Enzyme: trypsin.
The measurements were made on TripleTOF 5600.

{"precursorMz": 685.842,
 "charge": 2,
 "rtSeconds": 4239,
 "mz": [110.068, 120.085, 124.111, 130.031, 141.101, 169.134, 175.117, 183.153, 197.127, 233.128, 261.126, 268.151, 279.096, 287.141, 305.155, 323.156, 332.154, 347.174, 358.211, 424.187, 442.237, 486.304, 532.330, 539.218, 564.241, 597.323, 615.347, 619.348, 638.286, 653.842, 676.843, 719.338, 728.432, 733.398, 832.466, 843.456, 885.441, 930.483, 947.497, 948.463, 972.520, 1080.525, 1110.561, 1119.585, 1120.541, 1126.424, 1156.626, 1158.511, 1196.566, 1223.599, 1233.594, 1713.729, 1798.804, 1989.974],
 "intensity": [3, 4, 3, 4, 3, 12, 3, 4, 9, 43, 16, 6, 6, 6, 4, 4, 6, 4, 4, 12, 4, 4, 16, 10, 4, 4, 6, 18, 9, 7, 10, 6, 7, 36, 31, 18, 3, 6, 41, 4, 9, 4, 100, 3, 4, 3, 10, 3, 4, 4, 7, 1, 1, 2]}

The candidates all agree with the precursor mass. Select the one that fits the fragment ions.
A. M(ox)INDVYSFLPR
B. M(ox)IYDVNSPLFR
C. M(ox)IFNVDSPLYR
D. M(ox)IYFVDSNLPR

Choice B (M(ox)IYDVNSPLFR). Matched b and y ions stand at 6 for A, 12 for B, 4 for C and 6 for D.

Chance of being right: 0.99
Annotation: y1 at 175.117; b2-CH4SO at 197.127; a2 at 233.128; b2 at 261.126; internal-YD at 279.096; internal-PLF at 358.211; b3 at 424.187; y4 at 532.330; b4 at 539.218; y5 at 619.348; b5 at 638.286; precursor-CH4SO 2+ at 653.842; precursor-H2O 2+ at 676.843; y6 at 733.398; y7 at 832.466; y8-NH3 at 930.483; y8 at 947.497; y9 at 1110.561; b10 at 1196.566